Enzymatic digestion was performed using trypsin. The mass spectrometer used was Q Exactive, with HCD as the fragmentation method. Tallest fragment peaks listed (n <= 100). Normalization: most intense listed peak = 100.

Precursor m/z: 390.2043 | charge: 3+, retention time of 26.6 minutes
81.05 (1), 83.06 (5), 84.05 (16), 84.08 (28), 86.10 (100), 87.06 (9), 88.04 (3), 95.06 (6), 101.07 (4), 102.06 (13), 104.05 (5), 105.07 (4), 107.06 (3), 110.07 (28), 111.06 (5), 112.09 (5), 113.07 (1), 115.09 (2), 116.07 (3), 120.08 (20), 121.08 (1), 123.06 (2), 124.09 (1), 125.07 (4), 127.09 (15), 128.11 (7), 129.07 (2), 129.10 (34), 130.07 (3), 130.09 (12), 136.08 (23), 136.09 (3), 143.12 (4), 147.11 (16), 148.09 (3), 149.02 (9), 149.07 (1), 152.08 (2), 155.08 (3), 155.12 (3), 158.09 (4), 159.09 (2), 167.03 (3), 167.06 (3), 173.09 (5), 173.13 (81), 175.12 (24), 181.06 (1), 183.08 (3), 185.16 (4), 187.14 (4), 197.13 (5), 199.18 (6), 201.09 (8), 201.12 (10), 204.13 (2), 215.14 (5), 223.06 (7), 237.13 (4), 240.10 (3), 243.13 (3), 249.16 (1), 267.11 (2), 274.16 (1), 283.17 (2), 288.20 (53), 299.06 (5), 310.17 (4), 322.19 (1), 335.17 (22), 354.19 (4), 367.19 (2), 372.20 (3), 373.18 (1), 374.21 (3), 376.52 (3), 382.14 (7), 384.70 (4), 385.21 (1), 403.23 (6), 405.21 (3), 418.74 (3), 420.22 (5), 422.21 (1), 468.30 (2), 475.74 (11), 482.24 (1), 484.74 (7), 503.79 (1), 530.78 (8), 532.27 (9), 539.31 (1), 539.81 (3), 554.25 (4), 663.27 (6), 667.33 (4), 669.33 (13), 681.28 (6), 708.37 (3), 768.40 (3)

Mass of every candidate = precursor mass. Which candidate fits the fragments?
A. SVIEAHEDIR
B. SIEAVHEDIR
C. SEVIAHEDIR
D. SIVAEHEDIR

Choice B (SIEAVHEDIR). Match counts for b and y ions: 6 for A, 11 for B, 6 for C and 8 for D.

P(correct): 0.99
Annotation:
84.05 → imm E-H2O
86.10 → imm L/I
88.04 → imm D
102.06 → imm E
110.07 → imm H
112.09 → imm R-NH3
158.09 → y1-NH3
173.09 → int EA-CO
173.13 → a2
175.12 → y1
183.08 → int EA-H2O
201.09 → int EA
201.12 → b2
215.14 → int IE-CO
237.13 → int VH
243.13 → int IE
267.11 → int HE
288.20 → y2
335.17 → y5^2
382.14 → int HED
384.70 → y6^2
403.23 → y3
420.22 → y7^2
475.74 → y8-H2O^2
484.74 → y8^2
532.27 → y4
669.33 → y5
768.40 → y6